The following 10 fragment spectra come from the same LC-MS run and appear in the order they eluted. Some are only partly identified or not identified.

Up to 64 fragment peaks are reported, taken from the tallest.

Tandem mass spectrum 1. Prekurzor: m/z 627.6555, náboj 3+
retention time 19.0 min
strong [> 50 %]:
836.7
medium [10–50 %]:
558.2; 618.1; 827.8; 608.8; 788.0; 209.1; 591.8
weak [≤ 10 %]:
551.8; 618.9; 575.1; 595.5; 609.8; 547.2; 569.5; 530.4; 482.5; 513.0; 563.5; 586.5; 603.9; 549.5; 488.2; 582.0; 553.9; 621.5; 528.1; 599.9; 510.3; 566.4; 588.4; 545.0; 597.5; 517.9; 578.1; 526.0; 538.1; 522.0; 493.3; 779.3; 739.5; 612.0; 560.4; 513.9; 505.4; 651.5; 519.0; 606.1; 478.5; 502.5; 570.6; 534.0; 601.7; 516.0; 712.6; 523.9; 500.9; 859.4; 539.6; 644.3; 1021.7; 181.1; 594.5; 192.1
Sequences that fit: {"AHPPKAEKDQSESINTK isolated at M+1": 0.99}
Chemical formula: C79H130N24O29
Fragment matches: 181.1 -> a2 | 209.1 -> b2 | 551.8 -> b10++ | 558.2 -> y15+++ | 739.5 -> y13++ | 788.0 -> y14++ | 827.8 -> y15-H2O++ or y15-NH3++ | 836.7 -> y15++ | 859.4 -> b8

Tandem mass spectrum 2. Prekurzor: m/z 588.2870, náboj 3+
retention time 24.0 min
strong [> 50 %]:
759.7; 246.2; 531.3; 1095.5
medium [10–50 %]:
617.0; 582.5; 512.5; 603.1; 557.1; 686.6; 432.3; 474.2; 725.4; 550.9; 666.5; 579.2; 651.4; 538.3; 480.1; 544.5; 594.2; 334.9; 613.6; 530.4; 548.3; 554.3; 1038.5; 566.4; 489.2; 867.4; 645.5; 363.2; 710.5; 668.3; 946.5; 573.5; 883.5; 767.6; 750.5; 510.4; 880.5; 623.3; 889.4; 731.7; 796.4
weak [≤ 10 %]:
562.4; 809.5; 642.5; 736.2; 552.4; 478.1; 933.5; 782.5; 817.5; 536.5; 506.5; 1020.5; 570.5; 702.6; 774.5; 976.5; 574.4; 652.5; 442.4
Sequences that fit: {"LDDH(+57.02)LGTASAGHVADAR": 0.75, "LDD(+57.02)HLGTASAGHVADAR": 0.05, "(+57.02)-LDDHLGTASAGHVADAR": 0.05, "none of these": 0.15}
The site of the modification is ambiguous.
Fragment matches for the first candidate: 246.2 -> y2 | 334.9 -> y6++ | 363.2 -> y7++ | 432.3 -> y4 | 442.4 -> y9++ | 478.1 -> y10++ | 512.5 -> y15+++ | 531.3 -> y5 | 538.3 -> b4 | 557.1 -> y12++ | 582.5 -> parent-H2O+++ | 613.6 -> y13++ | 617.0 -> b12++ | 623.3 -> a5 | 651.4 -> b5 | 652.5 -> b5 13C | 666.5 -> b13++ | 668.3 -> y6 | 710.5 -> y14++ | 725.4 -> y7 | 750.5 -> b15-H2O++ | 759.7 -> b15++ | 796.4 -> y8 | 809.5 -> b7 | 880.5 -> b8 | 883.5 -> y9 | 1038.5 -> b10 | 1095.5 -> b11

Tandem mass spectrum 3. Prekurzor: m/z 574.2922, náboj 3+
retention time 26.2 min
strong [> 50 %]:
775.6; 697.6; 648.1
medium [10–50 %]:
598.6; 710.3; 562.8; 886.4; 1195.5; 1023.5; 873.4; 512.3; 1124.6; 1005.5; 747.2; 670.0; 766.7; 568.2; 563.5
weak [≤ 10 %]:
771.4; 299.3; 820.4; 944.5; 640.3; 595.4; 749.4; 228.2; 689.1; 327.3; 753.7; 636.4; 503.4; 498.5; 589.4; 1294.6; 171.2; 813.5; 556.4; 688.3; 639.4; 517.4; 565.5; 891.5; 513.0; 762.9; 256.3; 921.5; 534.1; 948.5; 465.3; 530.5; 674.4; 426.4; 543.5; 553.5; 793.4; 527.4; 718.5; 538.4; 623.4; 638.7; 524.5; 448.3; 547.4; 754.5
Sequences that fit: {"GIGVVVATHDMHQAER isolated at M+1": 0.99}
Chemical formula: C72H118N24O23S
Fragment matches: 171.2 -> b2 | 228.2 -> b3 | 327.3 -> b4 | 426.4 -> b5 | 512.3 -> y8++ | 562.8 -> y9++ | 568.2 -> parent-H2O+++ | 589.4 -> y10-H2O++ | 598.6 -> y10++ | 623.4 -> y5-NH3 | 640.3 -> y5 | 648.1 -> y11++ | 697.6 -> y12++ | 747.2 -> y13++ | 771.4 -> y6 | 775.6 -> y14++ | 886.4 -> y7 | 1023.5 -> y8 | 1124.6 -> y9 | 1195.5 -> y10 | 1294.6 -> y11

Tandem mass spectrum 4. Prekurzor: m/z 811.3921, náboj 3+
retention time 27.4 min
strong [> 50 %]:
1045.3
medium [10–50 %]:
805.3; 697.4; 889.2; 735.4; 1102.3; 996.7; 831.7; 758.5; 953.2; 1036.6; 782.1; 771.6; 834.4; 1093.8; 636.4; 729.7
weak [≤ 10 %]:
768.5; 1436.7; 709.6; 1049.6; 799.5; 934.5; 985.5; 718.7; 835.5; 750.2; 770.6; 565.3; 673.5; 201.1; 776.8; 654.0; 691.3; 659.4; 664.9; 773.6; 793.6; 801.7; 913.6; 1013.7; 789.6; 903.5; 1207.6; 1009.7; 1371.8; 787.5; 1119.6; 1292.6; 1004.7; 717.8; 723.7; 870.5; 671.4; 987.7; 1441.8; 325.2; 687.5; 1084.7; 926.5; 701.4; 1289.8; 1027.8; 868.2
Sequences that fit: {"EVNPSKDVQQAMEQQTSAERR isolated at M+1": 0.85, "none of these": 0.15}
Chemical formula: C97H163N33O38S
Fragment matches: 201.1 -> a2 | 325.2 -> b3-H2O | 654.0 -> y11++ | 697.4 -> y18+++ | 701.4 -> y6-H2O | 717.8 -> y12++ | 735.4 -> y19+++ | 768.5 -> y20+++ | 782.1 -> y13++ | 805.3 -> parent-H2O+++ | 831.7 -> y14++ | 889.2 -> y15++ | 953.2 -> y16++ | 996.7 -> y17++ | 1045.3 -> y18++ | 1102.3 -> y19++

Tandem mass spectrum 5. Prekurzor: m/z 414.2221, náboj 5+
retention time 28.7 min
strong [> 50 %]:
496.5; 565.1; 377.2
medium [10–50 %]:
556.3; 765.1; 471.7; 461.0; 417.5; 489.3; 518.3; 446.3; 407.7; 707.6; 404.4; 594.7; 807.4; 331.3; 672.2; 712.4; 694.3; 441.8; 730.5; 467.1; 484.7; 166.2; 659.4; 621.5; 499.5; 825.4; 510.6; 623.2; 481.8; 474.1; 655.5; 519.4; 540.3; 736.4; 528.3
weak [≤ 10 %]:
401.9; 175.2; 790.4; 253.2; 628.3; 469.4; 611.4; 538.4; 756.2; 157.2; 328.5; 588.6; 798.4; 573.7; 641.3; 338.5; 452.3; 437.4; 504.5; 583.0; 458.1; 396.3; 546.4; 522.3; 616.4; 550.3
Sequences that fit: {"LATDHDATIHALYVVDRR isolated at M+1": 0.99}
Chemical formula: C90H144N28O28
Fragment matches: 175.2 -> y1 | 331.3 -> y2 | 377.2 -> y9+++ | 404.4 -> y6++ or b8-H2O++ | 446.3 -> y3 | 461.0 -> y7++ or b9-H2O++ | 496.5 -> y8++ | 510.6 -> y13+++ | 538.4 -> b10++ or b5 | 556.3 -> y14+++ | 565.1 -> y9++ | 594.7 -> y15+++ | 621.5 -> y10++ or b12-H2O++ | 628.3 -> y16+++ | 672.2 -> y11++ | 707.6 -> y12++ | 765.1 -> y13++ | 790.4 -> y6-NH3 | 807.4 -> y6 or b8-H2O | 825.4 -> b8

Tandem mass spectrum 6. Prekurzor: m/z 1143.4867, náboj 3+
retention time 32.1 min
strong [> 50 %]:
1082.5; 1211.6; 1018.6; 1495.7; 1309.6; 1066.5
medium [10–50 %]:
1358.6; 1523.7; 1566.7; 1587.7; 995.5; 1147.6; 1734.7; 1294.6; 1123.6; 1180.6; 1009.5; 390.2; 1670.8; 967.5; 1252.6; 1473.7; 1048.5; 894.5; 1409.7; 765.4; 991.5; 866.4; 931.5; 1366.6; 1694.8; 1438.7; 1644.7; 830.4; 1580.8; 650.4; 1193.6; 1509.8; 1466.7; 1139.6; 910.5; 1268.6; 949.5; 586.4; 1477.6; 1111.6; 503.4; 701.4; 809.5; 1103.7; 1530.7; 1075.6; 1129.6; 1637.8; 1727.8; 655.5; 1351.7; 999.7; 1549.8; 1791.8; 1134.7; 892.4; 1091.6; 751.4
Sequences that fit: {"VVDEH(+57.02)NDTVNEGEAQFNDFESTEDM(+15.99)LGSAR": 0.20, "VVDEHNDTVNE(+57.02)GEAQFNDFESTEDM(+15.99)LGSAR": 0.15, "VVDEHNDTVNEGE(+57.02)AQFNDFESTEDM(+15.99)LGSAR": 0.10, "VVD(+57.02)EHNDTVNEGEAQFNDFESTEDM(+15.99)LGSAR": 0.10, "none of these": 0.45}
The site of the modification is ambiguous.
Fragment matches for the first candidate: 390.2 -> y4 | 503.4 -> y5 | 650.4 -> y6 | 655.5 -> b11++ | 751.4 -> b6 | 765.4 -> y7 | 866.4 -> b7 | 894.5 -> y8 | 949.5 -> b8-H2O | 967.5 -> b8 or y17++ | 995.5 -> y9 | 1048.5 -> b9-H2O | 1066.5 -> b9 | 1082.5 -> y10 | 1180.6 -> b10 | 1193.6 -> y11-H2O | 1211.6 -> y11 | 1309.6 -> b11 | 1358.6 -> y12 | 1366.6 -> b12 | 1473.7 -> y13 | 1477.6 -> b13-H2O | 1495.7 -> b13 | 1566.7 -> b14 | 1587.7 -> y14 | 1694.8 -> b15 | 1734.7 -> y15

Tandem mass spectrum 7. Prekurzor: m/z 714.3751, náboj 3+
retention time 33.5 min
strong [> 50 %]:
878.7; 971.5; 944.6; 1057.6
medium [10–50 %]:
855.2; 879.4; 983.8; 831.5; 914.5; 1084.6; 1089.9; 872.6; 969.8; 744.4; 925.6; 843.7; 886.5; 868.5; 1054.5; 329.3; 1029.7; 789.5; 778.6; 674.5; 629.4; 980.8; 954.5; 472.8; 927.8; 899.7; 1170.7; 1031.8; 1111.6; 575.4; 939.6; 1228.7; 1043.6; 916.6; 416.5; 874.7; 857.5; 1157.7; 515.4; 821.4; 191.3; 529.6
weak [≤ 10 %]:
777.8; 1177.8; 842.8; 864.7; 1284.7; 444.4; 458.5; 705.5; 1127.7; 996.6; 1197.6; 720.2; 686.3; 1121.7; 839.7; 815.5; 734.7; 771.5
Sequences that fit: {"GGTRPYGAALLIGGIDNGE(+57.02)PR": 0.50, "none of these": 0.50}
Fragment matches: 416.5 -> b9++ | 472.8 -> b10++ | 515.4 -> y4 | 529.6 -> b11++ | 629.4 -> y5 | 744.4 -> y6 | 831.5 -> b9 | 842.8 -> b18++ | 857.5 -> y7 | 914.5 -> y8 | 944.6 -> b10 | 971.5 -> y9 | 983.8 -> b20++ | 1057.6 -> b11 | 1084.6 -> y10 | 1170.7 -> b12 | 1197.6 -> y11 | 1284.7 -> b14

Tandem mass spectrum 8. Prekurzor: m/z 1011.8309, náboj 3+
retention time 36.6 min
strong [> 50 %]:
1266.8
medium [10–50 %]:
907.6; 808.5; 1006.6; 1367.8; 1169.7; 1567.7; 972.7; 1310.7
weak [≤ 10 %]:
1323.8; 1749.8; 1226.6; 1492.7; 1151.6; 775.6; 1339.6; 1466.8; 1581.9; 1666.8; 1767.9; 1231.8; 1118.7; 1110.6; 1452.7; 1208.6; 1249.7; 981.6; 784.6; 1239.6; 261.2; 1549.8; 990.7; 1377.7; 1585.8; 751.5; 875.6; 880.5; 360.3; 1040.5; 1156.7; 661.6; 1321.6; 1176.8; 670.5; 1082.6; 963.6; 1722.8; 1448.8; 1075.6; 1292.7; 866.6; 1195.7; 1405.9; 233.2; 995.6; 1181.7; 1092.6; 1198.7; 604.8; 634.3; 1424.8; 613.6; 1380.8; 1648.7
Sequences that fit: {"EAAEETTNH(+57.02)GELLDVTPYVVGNSVYLR": 0.45, "EAAEETTNHGE(+57.02)LLDVTPYVVGNSVYLR": 0.15, "none of these": 0.40}
The site of the modification is ambiguous.
Fragment matches for the first candidate: 670.5 -> b12++ | 751.5 -> y6 | 775.6 -> b14-H2O++ | 784.6 -> b14++ | 808.5 -> y7 | 875.6 -> b16-H2O++ | 907.6 -> y8 | 1006.6 -> y9 | 1040.5 -> b9 | 1151.6 -> y20++ | 1169.7 -> y10 | 1208.6 -> b11-H2O | 1226.6 -> b11 | 1249.7 -> y11-NH3 | 1266.8 -> y11 | 1321.6 -> b12-H2O | 1339.6 -> b12 | 1367.8 -> y12 | 1448.8 -> y13-H2O | 1466.8 -> y13 | 1549.8 -> b14-H2O | 1567.7 -> b14 | 1581.9 -> y14 | 1666.8 -> b15 | 1749.8 -> b16-H2O | 1767.9 -> b16

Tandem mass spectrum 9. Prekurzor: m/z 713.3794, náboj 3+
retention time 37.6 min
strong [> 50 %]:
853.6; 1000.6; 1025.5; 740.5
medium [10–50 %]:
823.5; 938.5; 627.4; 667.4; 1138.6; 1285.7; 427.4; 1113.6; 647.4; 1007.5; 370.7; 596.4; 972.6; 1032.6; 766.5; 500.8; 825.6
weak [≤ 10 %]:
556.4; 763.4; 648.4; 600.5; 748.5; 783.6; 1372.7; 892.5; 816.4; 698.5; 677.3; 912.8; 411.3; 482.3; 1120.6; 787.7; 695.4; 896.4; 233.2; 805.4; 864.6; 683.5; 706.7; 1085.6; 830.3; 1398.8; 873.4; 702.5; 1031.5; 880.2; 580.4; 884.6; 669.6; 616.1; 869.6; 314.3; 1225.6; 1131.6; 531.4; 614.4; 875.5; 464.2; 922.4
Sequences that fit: {"(+57.02)-RVDQALLFISDGVANATYK": 0.50, "RVD(+57.02)QALLFISDGVANATYK": 0.20, "none of these": 0.30}
The site of the modification is ambiguous.
Fragment matches for the first candidate: 314.3 -> b5++ | 370.7 -> b6++ | 427.4 -> b7++ | 482.3 -> y4 | 500.8 -> b8++ | 556.4 -> b4 | 596.4 -> y5 | 627.4 -> b5 | 667.4 -> y6 | 740.5 -> b6 | 748.5 -> y7-H2O | 766.5 -> y7 | 823.5 -> y8 | 825.6 -> a7 | 853.6 -> b7 | 864.6 -> b16++ | 938.5 -> y9 | 972.6 -> a8 | 1000.6 -> b8 | 1007.5 -> y10-H2O | 1025.5 -> y10 | 1113.6 -> b9 | 1120.6 -> y11-H2O | 1138.6 -> y11 | 1285.7 -> y12 | 1372.7 -> b12 | 1398.8 -> y13

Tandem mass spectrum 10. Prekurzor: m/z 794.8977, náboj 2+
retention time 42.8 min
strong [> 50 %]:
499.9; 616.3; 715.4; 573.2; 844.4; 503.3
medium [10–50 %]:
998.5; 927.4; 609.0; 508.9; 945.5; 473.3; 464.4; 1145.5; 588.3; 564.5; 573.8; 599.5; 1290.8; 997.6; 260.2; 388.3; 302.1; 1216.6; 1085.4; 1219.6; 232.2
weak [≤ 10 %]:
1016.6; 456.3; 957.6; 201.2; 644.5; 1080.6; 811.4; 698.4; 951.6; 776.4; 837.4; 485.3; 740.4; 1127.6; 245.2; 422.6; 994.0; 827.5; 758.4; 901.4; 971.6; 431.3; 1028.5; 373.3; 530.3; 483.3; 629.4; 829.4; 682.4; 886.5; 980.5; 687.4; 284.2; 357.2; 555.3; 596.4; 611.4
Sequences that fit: {"M(+57.02)AQDIVETAEAAGIL": 0.50, "(+57.02)-MAQDIVETAEAAGIL": 0.15, "none of these": 0.35}
The site of the modification is ambiguous.
Fragment matches for the first candidate: 232.2 -> a2 | 245.2 -> y2 | 260.2 -> b2 | 284.2 -> y3-H2O | 302.1 -> y3 | 373.3 -> y4 | 388.3 -> b3 | 485.3 -> b4-H2O | 503.3 -> b4 | 555.3 -> y6-H2O | 588.3 -> a5 | 616.3 -> b5 | 644.5 -> y7 | 687.4 -> a6 | 698.4 -> b6-NH3 | 715.4 -> b6 | 827.5 -> b7-NH3 | 844.4 -> b7 | 927.4 -> b8-H2O | 945.5 -> b8 | 998.5 -> b9-H2O | 1016.6 -> b9 | 1127.6 -> b10-H2O | 1145.5 -> b10 | 1216.6 -> b11

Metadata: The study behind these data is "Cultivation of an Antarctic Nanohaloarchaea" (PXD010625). The study cultivates the Antarctic nanohaloarchaeon Candidatus Nanohaloarchaeum antarcticus and shows it depends on the haloarchaeal host Halorubrum lacusprofundi. Proteomics of an enrichment co-culture rich in the nanohaloarchaeon assessed its metabolic pathways and the very large SPEARE protein. Protein from one culture was separated by gel electrophoresis into molecular-weight slices, and each slice was analysed. Sample details: run type: fraction series; organism: Candidatus Nanohaloarchaeum antarcticus with Halorubrum lacusprofundi (enrichment co-culture); material: cells (whole cell protein extract); extract: SDS-PAGE gel slice, in-gel trypsin digest; fraction: gel slice below 52 kDa. The peptides come from proteins digested with trypsin. These spectra were measured on Orbitrap Fusion Lumos. Fragments were measured at unit resolution, so match them within 0.5 m/z.